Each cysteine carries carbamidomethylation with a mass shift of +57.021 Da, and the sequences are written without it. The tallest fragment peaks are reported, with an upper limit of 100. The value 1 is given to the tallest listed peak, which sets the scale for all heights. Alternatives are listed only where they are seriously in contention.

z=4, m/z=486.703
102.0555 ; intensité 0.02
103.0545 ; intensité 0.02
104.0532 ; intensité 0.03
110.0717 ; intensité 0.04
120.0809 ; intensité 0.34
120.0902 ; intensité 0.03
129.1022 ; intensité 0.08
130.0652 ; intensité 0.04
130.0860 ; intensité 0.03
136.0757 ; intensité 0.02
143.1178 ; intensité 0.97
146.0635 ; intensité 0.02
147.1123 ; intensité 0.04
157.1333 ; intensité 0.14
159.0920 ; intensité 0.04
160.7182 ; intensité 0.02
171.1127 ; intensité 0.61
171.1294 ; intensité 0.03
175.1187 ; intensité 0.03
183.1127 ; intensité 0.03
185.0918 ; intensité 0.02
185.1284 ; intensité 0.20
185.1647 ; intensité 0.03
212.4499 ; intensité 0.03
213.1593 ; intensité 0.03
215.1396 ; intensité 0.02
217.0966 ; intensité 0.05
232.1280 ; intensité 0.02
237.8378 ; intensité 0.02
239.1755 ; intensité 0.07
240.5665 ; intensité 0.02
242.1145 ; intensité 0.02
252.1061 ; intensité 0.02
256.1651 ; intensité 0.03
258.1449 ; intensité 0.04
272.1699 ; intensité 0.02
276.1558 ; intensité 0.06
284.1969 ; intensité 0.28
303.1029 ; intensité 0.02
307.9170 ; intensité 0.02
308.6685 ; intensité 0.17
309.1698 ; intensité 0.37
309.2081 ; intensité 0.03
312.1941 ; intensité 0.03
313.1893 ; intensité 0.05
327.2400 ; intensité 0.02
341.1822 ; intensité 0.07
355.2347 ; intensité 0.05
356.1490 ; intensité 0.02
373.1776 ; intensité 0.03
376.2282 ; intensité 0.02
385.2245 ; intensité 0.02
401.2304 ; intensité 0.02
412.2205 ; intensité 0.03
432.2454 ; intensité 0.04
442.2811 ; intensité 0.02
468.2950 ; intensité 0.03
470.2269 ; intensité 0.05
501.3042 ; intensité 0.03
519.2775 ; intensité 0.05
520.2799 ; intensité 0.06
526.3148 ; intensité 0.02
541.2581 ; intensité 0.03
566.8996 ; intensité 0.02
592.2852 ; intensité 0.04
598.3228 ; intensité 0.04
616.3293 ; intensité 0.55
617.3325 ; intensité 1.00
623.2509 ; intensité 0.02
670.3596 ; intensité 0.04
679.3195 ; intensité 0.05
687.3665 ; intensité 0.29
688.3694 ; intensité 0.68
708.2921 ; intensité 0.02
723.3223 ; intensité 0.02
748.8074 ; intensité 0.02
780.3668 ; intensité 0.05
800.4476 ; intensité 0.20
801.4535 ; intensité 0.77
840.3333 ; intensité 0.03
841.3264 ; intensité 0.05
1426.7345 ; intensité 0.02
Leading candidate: FNWNHCGTM(+15.99)TSECKR (confidence 0.90)
Modified residues: oxidation on M9
Calculated mass: 1942.7873 Da
Share of listed intensity explained: 8%
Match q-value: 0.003
Protein's organism: Mus musculus
Neutral mass: 1942.783 Da
Order not shown by the fragments: F1-W3, N4-H5, C6-M9, C13-K14
Ions assigned: 102.06 = Imm-E; 104.05 = Imm-M; 110.07 = Imm-H; 120.08 = Imm-F; 159.09 = Imm-W; 175.12 = y1; 232.13 = y3(2+); 592.29 = y4; 623.25 = y10(2+); 679.32 = y5; 748.81 = y12(2+); 780.37 = y6; 841.33 = b6-18

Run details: This one is from Mus musculus. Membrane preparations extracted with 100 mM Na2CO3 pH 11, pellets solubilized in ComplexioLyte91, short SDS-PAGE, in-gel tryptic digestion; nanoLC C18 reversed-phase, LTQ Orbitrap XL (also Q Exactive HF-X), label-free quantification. Digestion enzyme: trypsin.